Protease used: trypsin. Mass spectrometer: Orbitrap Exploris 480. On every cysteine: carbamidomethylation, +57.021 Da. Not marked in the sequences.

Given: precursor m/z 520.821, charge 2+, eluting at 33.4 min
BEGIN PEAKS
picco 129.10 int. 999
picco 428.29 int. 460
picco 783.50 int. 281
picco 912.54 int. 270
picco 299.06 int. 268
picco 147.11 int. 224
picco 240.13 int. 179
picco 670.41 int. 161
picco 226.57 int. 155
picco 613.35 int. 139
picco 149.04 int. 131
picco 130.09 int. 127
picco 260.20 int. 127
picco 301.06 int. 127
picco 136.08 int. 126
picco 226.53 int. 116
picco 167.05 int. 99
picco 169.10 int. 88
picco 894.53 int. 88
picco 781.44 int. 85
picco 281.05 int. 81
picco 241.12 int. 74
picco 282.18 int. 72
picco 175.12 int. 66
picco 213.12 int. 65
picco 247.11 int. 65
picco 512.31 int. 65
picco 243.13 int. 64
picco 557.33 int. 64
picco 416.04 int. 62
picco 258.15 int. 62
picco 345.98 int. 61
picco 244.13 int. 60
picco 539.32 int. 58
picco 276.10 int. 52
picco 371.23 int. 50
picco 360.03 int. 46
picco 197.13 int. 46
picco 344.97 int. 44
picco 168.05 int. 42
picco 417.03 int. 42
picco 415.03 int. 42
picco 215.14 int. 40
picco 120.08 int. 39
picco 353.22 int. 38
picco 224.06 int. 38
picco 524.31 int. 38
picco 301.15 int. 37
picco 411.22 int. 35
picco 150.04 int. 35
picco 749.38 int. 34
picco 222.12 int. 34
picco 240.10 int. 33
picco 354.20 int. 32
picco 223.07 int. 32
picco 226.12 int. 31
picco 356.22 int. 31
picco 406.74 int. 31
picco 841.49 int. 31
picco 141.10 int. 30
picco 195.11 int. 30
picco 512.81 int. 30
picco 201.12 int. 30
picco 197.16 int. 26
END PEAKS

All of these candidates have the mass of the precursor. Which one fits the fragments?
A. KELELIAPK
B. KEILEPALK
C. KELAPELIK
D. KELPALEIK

B, i.e. KEILEPALK.

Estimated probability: 99%
Peak assignments:
m/z 147.11: y1
m/z 260.20: y2
m/z 428.29: y4
m/z 557.33: y5
m/z 670.41: y6
m/z 783.50: y7
m/z 912.54: y8
m/z 258.15: b2
m/z 371.23: b3
m/z 613.35: b5
m/z 781.44: b7
m/z 894.53: b8
m/z 129.10: y1-H2O
m/z 130.09: y1-NH3
m/z 539.32: y5-H2O
m/z 240.13: b2-H2O
m/z 241.12: b2-NH3
m/z 353.22: b3-H2O
m/z 354.20: b3-NH3
m/z 512.31: prec-NH3^2
m/z 141.10: internal-PA-CO
m/z 169.10: internal-PA
m/z 215.14: internal-EI-CO
m/z 243.13: internal-EI
m/z 282.18: internal-PAL
m/z 356.22: internal-EIL